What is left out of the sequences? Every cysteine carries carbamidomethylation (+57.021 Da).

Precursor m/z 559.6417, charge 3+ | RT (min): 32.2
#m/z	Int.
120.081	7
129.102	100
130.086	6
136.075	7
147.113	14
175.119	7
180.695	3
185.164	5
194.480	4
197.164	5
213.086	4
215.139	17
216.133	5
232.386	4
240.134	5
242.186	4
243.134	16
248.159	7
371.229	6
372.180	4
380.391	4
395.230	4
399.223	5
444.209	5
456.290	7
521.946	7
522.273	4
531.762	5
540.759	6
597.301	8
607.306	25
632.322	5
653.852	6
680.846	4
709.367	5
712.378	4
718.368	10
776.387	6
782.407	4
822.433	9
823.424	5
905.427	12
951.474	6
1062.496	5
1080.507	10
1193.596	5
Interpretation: LKELIEESKPDFTK, firm, 99%
Modifications: none; Elemental formula: C76H125N17O25; Precursor error: +0.0 ppm; Observed mass: 1675.903 Da
Marked peaks: {"120.081": "immonium F", "129.102": "y1-H2O", "130.086": "y1-NH3", "147.113": "y1", "242.186": "b2", "248.159": "y2", "371.229": "b3", "395.230": "y3", "521.946": "y13(3+)", "531.762": "y9-H2O(2+)", "540.759": "y9(2+)", "597.301": "y10(2+)", "607.306": "y5", "653.852": "y11(2+)", "709.367": "y12-H2O(2+)", "718.368": "y12(2+)", "782.407": "y13(2+)", "822.433": "y7", "951.474": "y8", "1062.496": "y9-H2O", "1080.507": "y9", "1193.596": "y10"}

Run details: organism=Aspergillus brasiliensis CBS 101740. The proteins underwent trypsin digestion. Acquisition instrument: Q Exactive HF.